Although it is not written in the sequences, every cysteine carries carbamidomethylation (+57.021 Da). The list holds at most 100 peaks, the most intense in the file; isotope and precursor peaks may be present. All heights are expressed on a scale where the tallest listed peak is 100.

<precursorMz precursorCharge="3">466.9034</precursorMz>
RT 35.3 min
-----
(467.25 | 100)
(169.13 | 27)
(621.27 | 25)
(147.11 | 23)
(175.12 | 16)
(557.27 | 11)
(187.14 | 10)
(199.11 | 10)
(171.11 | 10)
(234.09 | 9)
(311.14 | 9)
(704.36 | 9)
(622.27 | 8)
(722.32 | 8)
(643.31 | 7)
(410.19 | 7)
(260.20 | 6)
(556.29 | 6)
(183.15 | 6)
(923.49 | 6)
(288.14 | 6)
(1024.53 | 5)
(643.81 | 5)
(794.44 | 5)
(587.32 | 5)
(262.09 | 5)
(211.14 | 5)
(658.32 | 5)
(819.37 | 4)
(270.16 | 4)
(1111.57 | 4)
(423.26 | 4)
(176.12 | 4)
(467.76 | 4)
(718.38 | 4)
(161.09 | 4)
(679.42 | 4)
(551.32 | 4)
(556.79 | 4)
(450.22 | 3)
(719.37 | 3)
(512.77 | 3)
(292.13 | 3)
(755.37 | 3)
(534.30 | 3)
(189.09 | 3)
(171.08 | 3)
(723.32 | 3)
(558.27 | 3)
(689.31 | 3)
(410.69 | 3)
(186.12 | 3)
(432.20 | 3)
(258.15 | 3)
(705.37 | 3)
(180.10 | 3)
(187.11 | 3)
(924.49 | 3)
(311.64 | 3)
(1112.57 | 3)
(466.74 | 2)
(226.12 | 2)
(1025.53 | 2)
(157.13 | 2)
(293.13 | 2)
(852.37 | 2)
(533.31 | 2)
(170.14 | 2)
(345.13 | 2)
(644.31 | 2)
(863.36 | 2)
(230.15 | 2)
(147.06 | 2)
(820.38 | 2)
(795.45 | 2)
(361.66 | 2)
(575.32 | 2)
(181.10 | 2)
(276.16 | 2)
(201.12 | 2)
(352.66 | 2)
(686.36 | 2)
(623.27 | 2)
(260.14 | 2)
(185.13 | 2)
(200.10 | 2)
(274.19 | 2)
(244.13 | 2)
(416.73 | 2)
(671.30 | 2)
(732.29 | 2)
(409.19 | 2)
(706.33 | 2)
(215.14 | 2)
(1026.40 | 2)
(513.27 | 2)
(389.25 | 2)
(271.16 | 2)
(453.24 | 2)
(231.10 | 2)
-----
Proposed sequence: [Carbamyl]-IMSTEDKQYLK
Posterior probability: 0.30
Observed mass: 1397.688 Da
Assigned peaks:
ion	m/z
y1	147.11
a2	260.14
y2	260.20
b2	288.14
y3	423.26
y7-H2O 2+	453.24
y8 2+	512.77
y8 2+ iso1	513.27
y4-H2O	533.31
y4-NH3	534.30
y4	551.32
y9 2+	556.29
y9 2+ iso1	556.79
y5	679.42
y6	794.44
y6 iso1	795.45
y7	923.49
y7 iso1	924.49
y8	1024.53
y8 iso1	1025.53
y9	1111.57
y9 iso1	1112.57

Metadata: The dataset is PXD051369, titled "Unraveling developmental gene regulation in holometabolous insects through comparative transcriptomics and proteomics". organism=Bombyx mori. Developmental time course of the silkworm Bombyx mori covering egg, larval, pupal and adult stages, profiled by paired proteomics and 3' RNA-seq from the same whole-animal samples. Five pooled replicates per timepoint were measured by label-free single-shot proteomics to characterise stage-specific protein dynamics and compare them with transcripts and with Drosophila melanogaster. Sample details: material: whole animal; time: pupa, day 3 post-pupation; stage: pupa. The peptides result from digestion with trypsin. Instrument: Orbitrap Exploris 480; fragmentation: HCD.